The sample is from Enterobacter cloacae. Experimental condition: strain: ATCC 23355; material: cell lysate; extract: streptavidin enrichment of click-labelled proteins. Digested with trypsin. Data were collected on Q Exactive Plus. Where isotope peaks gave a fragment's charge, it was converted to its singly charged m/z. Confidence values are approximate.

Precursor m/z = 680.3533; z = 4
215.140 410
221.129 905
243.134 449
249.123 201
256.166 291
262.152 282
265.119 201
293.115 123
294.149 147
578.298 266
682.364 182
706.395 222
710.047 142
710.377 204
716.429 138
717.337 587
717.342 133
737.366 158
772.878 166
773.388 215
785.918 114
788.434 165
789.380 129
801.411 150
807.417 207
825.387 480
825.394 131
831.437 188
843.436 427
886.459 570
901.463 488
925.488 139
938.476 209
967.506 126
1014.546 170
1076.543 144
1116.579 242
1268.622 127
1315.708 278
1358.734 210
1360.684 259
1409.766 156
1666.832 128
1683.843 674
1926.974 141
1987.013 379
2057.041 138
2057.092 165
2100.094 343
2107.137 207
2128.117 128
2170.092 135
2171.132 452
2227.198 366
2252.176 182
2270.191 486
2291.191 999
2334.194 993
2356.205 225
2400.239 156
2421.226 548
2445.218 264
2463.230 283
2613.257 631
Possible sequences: no confident match
Observed mass: 2717.384 Da